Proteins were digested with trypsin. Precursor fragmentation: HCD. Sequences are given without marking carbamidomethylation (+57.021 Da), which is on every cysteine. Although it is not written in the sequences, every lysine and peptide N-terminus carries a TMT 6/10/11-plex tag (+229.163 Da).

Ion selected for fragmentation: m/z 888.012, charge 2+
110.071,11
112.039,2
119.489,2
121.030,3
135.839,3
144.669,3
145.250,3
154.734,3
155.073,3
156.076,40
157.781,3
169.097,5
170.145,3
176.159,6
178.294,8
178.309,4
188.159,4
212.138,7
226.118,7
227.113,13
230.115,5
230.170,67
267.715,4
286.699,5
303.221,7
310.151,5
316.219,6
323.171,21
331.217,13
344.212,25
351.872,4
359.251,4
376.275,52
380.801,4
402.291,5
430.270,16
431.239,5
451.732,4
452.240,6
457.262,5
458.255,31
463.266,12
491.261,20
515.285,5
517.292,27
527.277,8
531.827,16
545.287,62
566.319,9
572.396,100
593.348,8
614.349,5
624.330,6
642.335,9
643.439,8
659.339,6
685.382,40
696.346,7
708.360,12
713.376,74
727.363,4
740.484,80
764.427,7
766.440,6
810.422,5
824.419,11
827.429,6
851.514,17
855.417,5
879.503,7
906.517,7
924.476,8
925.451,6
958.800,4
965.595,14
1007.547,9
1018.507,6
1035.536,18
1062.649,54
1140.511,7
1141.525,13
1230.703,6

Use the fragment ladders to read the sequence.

Converting the precursor at m/z 888.012 (2+) to neutral mass gives 1774.009 Da.

Series: y; read from: C-terminus; start: water plus a proton (19.018):
y1 376.275: +357.257 = K(+229.16)
y3 572.396: +196.121 = a gap, perhaps P + V
y4 643.439: +71.043 = A
y5 740.484: +97.045 = P
y7 965.595: +225.111 = a gap, perhaps P + Q
y8 1062.649: +97.054 = P
Mass difference, last y ion to MH+: 712.37 = a gap (residues unknown)

b ions read from the N-terminal end; the starting point is a proton (1.007):
b1 344.212: +343.205 = N with the terminal +229.16
b2 458.255: +114.043 = N
b3 545.287: +87.032 = S
b4 642.335: +97.048 = P
b5 713.376: +71.041 = A
b6 810.422: +97.046 = P
b8 1035.536: +225.114 = a gap, perhaps P + Q

Sequence with mass gaps: NNSPAP<gap 225.114>PA<gap 196.121>K.

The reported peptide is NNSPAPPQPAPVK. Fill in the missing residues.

225.114 = PQ (calculated 225.111)
196.121 = PV (calculated 196.121)
Peptide mass: 1774.014 Da (calculated).

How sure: very strong, 99%
Peak assignments:
169.097 int(PA)
226.118 int(PQ)
230.170 whole tag
316.219 a1
323.171 int(PPQ)
344.212 b1
359.251 y1-17
376.275 y1
458.255 b2
491.261 int(PAPPQ)
517.292 a3
527.277 b3-18
531.827 y8^2
545.287 b3
572.396 y3
624.330 b4-18
642.335 b4
643.439 y4
685.382 a5
696.346 b5-17
713.376 b5
740.484 y5
810.422 b6
851.514 y6-17
879.503 parent-17^2
965.595 y7
1007.547 a8
1018.507 b8-17
1035.536 b8
1062.649 y8